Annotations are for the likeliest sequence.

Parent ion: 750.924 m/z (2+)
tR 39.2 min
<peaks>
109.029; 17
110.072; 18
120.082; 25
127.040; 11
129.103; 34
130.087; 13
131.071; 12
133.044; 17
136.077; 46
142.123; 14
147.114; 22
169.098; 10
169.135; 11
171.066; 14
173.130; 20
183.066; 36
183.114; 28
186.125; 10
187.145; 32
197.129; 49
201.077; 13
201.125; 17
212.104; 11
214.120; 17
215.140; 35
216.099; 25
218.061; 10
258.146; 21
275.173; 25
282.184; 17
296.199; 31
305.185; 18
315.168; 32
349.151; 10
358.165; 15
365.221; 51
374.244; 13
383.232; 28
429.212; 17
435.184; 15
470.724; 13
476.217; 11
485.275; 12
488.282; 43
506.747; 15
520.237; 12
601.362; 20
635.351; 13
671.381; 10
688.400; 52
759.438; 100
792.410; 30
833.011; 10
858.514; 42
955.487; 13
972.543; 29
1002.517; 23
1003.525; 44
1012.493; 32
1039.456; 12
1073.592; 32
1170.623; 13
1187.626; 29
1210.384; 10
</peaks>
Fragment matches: 129.103: y1-H2O, 130.087: y1-NH3, 147.114: y1, 173.130: int. TV-CO, 183.114: int. TV-H2O, 186.125: int. VN-CO, 187.145: a2, 197.129: b2-H2O, 201.125: int. TV, 214.120: int. VN, 215.140: b2, 216.099: int. NT, 258.146: y2-NH3, 275.173: y2, 296.199: b3-H2O, 315.168: int. TVN, 374.244: y3, 429.212: int. VNTN, 488.282: y4, 601.362: y5, 635.351: y12-NH3++, 671.381: y6-NH3, 688.400: y6, 759.438: y7, 858.514: y8, 972.543: y9, 1073.592: y10, 1170.623: y11-NH3, 1187.626: y11
Putative peptide: LTVNTNVASLNVQK - 99%
Mods: none
Elemental formula: C64H113N19O22
Calculated mass: 1499.8308 Da
Explained intensity: 56%
Backbone bonds with an ion: 12 of 13
From protein: Flagellin (fliC, Q884Y7)
Protein positions: 3-16
Observed mass: 1499.833 Da
Peptide ends: one end was not made by the enzyme

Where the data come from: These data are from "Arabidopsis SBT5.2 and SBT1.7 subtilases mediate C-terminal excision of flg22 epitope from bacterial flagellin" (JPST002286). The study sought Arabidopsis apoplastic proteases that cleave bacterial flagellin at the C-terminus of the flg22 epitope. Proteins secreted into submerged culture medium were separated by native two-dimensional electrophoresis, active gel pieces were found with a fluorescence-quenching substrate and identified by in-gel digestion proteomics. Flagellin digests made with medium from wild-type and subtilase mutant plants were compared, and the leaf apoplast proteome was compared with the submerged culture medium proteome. Recorded for this sample: organism: Arabidopsis thaliana; strain: Columbia; material: submerged culture medium; genotype: wild type; medium: B5 liquid medium with 1% sucrose; extract: Lys-C/trypsin digest. Proteolysis was carried out with trypsin. MS/MS on Q Exactive, fragmentation by HCD.